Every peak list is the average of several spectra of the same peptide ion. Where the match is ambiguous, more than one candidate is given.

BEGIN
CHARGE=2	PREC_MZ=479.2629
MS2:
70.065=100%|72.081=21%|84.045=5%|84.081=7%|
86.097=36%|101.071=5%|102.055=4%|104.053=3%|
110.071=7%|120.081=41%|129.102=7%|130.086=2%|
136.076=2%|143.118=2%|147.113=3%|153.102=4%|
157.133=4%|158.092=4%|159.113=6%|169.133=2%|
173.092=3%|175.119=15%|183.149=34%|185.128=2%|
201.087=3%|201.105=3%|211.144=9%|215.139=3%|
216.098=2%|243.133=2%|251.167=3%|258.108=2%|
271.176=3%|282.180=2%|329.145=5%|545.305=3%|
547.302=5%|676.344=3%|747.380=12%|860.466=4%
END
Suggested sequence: PLAEQMLR (0.99)
Formula: C41H72N12O12S | Calculated mass: 956.5113 Da | Share of listed intensity explained: 69% | Bond coverage: 5 of 7
Marked peaks: 175.119 [y1+]; 547.302 [y4+]; 676.344 [y5+]; 747.380 [y6+]; 860.466 [y7+]; 211.144 [b2+]; 282.180 [b3+]; 158.092 [y1-NH3+]; 271.176 [y2-NH3+]; 183.149 [a2+]; 157.133 [int. LA-CO]; 173.092 [int. AE-CO]; 185.128 [int. LA]; 201.087 [int. AE]; 258.108 [int. EQ]; 329.145 [int. AEQ]; 70.065 [immonium P]; 84.045 [immonium E-H2O]; 86.097 [immonium L/I]; 101.071 [immonium Q]; 102.055 [immonium E]; 104.053 [immonium M]

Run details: Biological source: Escherichia coli. Peptides were fragmented with HCD.